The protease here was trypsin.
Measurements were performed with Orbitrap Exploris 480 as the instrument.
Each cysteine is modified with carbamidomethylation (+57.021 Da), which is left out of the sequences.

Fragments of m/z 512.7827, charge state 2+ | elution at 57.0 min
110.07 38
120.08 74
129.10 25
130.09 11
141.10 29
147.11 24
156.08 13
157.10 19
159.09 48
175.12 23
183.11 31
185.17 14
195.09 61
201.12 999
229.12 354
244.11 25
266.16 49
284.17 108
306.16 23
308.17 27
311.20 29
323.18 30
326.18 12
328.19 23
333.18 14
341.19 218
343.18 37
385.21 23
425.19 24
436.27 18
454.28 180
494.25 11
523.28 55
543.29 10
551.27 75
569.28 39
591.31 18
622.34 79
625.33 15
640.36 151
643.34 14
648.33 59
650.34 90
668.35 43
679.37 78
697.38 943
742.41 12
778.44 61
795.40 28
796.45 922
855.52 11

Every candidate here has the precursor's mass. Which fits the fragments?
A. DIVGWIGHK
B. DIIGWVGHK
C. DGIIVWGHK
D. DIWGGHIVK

It is A, DIVGWIGHK. Totals of matched b and y ions: 10 for A, 5 for B, 3 for C and 3 for D.

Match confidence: high, 99%
Peaks accounted for:
201.12: a2
697.38: y6
796.45: y7
229.12: b2
341.19: y3
454.28: y4
640.36: y5
284.17: y2
195.09: int(GH)
266.16: y2-18
159.09: imm(W)
110.07: imm(H)
343.18: int(VGW)
323.18: y3-18
308.17: int(IGH)
244.11: int(GW)
129.10: y1-18
147.11: y1
328.19: b3
385.21: b4
157.10: int(VG)
436.27: y4-18
494.25: int(WIGH)
130.09: y1-17
Probably mixed in: KANIDTVFGSTLDR (3+), giving y1 175.12, y5 591.31, b6 643.34, y6 648.33, b7 742.41, y7 795.40